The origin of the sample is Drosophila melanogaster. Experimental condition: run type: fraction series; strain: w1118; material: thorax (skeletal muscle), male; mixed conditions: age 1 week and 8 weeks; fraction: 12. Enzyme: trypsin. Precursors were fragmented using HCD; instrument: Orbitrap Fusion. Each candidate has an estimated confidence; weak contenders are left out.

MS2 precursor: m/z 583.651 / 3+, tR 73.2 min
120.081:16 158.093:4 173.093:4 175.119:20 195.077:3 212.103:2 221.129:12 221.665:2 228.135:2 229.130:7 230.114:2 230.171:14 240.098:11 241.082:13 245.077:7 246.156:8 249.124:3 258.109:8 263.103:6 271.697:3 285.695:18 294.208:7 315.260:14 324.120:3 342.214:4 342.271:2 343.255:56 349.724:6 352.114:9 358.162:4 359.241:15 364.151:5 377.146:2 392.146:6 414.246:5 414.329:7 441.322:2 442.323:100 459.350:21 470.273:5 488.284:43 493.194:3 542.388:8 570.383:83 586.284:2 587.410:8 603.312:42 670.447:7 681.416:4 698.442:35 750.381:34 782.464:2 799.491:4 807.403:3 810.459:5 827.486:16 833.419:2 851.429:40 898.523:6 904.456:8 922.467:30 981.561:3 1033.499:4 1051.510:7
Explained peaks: 175.119 = y1 +R, 246.156 = y2 +A, 359.241 = y3 +L, 488.284 = y4 +E, 603.312 = y5 +D, 750.381 = y6 +F, 851.429 = y7 +T, 922.467 = y8 +A, 1051.510 = y9 +E, 343.255 = b1 +[+229.1629]-I, 442.323 = b2 +V, 570.383 = b3 +Q, 698.442 = b4 +Q, 827.486 = b5 +E, 898.523 = b6 +A, 158.093 = y1-NH3, 229.130 = y2-NH3, 342.214 = y3-NH3, 470.273 = y4-H2O, 586.284 = y5-NH3, 833.419 = y7-H2O, 904.456 = y8-H2O, 1033.499 = y9-H2O, 681.416 = b4-NH3, 810.459 = b5-NH3, 981.561 = b7-H2O, 315.260 = a1, 414.329 = a2, 542.388 = a3, 670.447 = a4, 799.491 = a5, 173.093 = int AT, 221.129 = int TF-CO, 228.135 = int VQ, 230.114 = int QE-CO, 240.098 = int QE-H2O, 245.077 = int DE, 249.124 = int TF, 258.109 = int QE, 263.103 = int FD, 358.162 = int DEL, 364.151 = int TFD, 392.146 = int FDE, 493.194 = int TFDE, 120.081 = immonium F, 230.171 = tag ion
Interpretation: [+229.1629]-IVQQEATFDELAR (very high, 99%)
PTMs: a TMT 6/10/11-plex tag on the N-terminus
Chemical formula: C74[13C]4H126N19[15N]O25
Monoisotopic mass: 1747.9308 Da
Matched intensity: 87%
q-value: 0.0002
Species: Drosophila melanogaster
Stretches of unproven order: none